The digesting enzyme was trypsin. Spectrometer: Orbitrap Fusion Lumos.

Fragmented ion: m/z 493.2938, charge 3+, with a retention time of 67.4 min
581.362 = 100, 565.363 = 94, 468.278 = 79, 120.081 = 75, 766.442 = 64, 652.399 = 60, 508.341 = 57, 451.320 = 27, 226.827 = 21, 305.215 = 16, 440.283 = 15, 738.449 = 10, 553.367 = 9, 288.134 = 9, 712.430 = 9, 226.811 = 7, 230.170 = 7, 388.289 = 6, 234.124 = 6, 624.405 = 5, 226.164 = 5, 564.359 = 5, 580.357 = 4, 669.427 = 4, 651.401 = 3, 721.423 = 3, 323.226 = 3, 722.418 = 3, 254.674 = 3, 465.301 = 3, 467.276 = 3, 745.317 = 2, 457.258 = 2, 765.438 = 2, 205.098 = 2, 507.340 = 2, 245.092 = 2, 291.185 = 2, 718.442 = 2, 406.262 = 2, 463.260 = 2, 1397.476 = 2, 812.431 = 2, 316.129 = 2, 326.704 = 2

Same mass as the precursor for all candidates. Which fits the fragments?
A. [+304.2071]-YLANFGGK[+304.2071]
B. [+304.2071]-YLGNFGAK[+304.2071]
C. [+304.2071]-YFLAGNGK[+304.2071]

[+304.2071]-YLANFGGK[+304.2071], listed as A.

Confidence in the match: 0.99
Peak assignments:
m/z 120.081: immonium F
m/z 205.098: int(FG)
m/z 226.164: y1++
m/z 254.674: y2++
m/z 305.215: tag ion
m/z 440.283: a1+
m/z 451.320: y1+
m/z 468.278: b1+
m/z 508.341: y2+
m/z 553.367: a2+
m/z 565.363: y3+
m/z 581.362: b2+
m/z 624.405: a3+
m/z 652.399: b3+
m/z 712.430: y4+
m/z 738.449: a4+
m/z 766.442: b4+